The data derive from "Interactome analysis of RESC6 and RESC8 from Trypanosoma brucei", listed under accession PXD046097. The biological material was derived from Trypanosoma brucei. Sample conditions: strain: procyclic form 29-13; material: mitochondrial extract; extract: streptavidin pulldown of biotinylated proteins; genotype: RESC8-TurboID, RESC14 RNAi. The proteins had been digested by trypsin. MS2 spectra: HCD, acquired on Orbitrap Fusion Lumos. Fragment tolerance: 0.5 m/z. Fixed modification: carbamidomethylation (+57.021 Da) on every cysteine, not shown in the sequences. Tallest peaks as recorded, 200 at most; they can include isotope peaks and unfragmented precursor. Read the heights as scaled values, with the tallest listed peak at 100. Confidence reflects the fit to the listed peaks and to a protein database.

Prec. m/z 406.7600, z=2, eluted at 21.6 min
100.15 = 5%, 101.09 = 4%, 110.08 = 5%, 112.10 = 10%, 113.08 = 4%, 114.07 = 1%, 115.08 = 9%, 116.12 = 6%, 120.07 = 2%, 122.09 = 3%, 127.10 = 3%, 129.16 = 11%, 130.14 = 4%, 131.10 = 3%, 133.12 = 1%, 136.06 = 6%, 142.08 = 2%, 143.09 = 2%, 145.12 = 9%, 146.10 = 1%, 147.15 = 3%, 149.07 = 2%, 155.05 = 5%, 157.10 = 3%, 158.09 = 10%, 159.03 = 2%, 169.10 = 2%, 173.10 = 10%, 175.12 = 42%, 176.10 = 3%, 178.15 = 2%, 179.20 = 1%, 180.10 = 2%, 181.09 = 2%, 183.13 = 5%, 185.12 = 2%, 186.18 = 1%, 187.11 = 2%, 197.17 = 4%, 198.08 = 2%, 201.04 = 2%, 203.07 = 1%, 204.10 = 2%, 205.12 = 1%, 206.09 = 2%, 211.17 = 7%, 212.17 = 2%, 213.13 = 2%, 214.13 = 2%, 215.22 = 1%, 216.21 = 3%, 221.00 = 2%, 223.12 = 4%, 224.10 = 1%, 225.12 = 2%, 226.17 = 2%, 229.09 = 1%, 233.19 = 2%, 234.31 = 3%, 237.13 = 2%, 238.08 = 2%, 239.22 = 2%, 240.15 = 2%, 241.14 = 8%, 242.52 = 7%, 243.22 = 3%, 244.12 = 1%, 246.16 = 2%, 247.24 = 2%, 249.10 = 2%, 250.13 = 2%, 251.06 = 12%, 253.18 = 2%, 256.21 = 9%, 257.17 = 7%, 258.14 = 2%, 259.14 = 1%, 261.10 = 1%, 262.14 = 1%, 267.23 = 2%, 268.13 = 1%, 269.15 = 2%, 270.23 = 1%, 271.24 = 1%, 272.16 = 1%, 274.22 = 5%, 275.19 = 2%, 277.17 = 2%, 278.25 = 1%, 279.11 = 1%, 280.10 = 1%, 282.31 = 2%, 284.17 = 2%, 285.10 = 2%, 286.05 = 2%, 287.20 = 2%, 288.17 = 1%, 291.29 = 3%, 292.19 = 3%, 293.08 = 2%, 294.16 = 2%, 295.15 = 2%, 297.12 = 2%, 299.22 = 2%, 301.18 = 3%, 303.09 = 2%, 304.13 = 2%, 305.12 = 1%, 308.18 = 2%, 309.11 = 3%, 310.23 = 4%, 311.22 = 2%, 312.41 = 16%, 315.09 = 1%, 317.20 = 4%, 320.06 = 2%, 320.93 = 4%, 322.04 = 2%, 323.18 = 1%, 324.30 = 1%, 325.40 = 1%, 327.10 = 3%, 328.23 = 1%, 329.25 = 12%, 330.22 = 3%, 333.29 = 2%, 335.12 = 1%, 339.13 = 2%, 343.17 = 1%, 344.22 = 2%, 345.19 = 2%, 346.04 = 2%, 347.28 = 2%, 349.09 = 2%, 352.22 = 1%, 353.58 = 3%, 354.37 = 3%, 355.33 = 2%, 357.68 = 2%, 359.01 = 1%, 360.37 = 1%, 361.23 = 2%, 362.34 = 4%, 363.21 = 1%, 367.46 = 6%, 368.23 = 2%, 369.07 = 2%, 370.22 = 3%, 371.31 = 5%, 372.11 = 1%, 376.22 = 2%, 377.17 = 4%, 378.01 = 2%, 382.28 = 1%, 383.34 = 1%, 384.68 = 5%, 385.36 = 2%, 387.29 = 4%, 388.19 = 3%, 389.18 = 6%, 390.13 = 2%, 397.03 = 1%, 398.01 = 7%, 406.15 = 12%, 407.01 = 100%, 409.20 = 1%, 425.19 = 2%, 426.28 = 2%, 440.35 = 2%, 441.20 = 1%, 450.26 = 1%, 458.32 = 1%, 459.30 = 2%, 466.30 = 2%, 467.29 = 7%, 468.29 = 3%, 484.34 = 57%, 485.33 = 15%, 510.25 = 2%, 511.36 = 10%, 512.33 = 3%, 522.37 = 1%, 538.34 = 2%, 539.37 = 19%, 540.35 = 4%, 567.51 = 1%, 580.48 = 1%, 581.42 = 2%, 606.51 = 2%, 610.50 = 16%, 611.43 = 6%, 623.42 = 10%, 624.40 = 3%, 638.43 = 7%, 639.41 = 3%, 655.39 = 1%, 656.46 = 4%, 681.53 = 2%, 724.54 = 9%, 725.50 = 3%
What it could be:
1. ATRPLVR - 99%
Modifications: none
Mass error: +3.2 ppm
Explained intensity: 30%
Cleavages seen: 5 of 6
Protein match: 3-hydroxyacyl-CoA dehydrogenase C-terminal domain-containing protein (Tb10.70.3190, Q38BJ2)
Residues: 345-351
Measured neutral mass: 811.505 Da
Residues whose order the peaks leave open: A1-T2
Fragment matches: [(175.12, "y1"), (274.22, "y2"), (387.29, "y3"), (484.34, "y4"), (173.10, "b2"), (329.25, "b3"), (539.37, "b5"), (638.43, "b6"), (158.09, "y1-17"), (256.21, "y2-18"), (467.29, "y4-17"), (623.42, "y5-17"), (155.05, "b2-18"), (145.12, "a2"), (511.36, "a5"), (398.01, "precursor-18^2"), (468.29, "y4-17+i"), (485.33, "y4+i"), (540.35, "b5+i"), (624.40, "y5-17+i"), (639.41, "b6+i")]